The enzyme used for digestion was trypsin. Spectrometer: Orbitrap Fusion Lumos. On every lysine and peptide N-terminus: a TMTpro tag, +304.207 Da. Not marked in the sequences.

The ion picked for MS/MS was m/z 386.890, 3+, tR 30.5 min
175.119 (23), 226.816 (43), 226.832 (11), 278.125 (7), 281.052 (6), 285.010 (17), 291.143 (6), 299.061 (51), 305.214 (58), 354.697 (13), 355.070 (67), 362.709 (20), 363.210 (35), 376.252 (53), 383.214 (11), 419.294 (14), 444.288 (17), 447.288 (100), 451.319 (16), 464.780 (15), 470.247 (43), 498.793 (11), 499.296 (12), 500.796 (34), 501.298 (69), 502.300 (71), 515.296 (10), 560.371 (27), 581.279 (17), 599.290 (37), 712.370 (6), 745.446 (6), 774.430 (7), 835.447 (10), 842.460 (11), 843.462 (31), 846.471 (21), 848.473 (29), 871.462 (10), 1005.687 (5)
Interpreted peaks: 175.119 -> y1, 291.143 -> y5-H2O^2, 305.214 -> intact tag, 376.252 -> b1, 383.214 -> y3, 419.294 -> a2, 447.288 -> b2, 470.247 -> y4, 560.371 -> b3, 581.279 -> y5-H2O, 599.290 -> y5, 712.370 -> y6
Peptide: AALESAHR
Match probability: 99%
Modifications: only the fixed ones | Molecular formula: C43[13C]7H84N14[15N]2O15 | Calculated monoisotopic mass: 1157.6478 Da | Explained intensity: 38% | Backbone bonds with an ion: 6 of 7 | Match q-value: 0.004 | Measured neutral mass: 1157.648 Da